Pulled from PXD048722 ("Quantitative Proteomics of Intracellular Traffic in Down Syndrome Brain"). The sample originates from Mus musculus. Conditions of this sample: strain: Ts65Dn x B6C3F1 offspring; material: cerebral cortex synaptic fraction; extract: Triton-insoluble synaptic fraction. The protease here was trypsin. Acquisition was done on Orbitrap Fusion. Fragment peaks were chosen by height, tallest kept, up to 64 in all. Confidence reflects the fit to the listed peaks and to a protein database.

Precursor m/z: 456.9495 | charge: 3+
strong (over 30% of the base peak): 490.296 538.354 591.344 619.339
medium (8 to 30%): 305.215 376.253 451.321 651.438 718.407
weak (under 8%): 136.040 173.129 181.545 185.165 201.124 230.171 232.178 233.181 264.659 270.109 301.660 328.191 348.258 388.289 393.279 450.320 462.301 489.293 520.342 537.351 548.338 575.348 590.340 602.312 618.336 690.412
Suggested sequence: [TMTpro]-ANEVISK[TMTpro] - 0.99
Mods: a TMTpro tag on the N-terminus and a TMTpro tag on K7
Chemical formula: C48[13C]14H107N11[15N]4O18
Mass error: -0.2 ppm
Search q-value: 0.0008
Order taken from the database: none
Peak assignments:
y1 451.321
y2 538.354
y3 651.438
b1 376.253
b2 490.296
b3 619.339
b4 718.407
y2-18 520.342
b3-17 602.312
a1 348.258
a2 462.301
a3 591.344
a4 690.412
int IS-28 173.129
int IS 201.124
tag ion 305.215